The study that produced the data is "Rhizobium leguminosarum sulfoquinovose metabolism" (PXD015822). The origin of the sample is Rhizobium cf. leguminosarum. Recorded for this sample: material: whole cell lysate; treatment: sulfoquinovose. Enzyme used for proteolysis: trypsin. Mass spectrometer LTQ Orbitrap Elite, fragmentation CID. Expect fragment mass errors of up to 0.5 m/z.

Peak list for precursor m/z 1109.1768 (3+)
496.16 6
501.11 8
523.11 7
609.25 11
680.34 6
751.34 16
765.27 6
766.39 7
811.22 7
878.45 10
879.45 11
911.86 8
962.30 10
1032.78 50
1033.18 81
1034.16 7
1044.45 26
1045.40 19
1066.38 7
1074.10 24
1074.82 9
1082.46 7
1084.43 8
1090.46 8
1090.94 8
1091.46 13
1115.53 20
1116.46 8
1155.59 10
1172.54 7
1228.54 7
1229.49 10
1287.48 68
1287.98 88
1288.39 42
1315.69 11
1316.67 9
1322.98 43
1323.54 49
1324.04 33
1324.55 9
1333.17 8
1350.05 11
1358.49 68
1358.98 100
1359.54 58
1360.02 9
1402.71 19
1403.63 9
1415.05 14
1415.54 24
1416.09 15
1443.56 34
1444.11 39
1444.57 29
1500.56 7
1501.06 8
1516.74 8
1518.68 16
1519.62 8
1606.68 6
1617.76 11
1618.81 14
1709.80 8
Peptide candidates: {"LDPLGIAAPVDDYHELSPEN(+0.98)YGFTAADYDR": "weak, 45%", "LDPLGIAAPVDDYHELSPENYGFTAADYDR at M+1": "very weak, 15%"}
Neutral mass: 3324.509 Da
Fragment ions under the best match:
b(5)	496.16
b(6)	609.25
b(7)	680.34
b(8)	751.34
y(7)	811.22
y(28)+++	1033.18
b(11)-H2O	1044.45
b(11)-H2O M+1	1045.40
b(20)++ or y(18)++	1074.82
y(22)++	1287.98
y(23)++	1323.54
y(24)-H2O++	1350.05
y(24)++	1358.98
y(25)++	1415.54
y(26)++	1444.11
y(27)++	1501.06
b(28)++	1518.68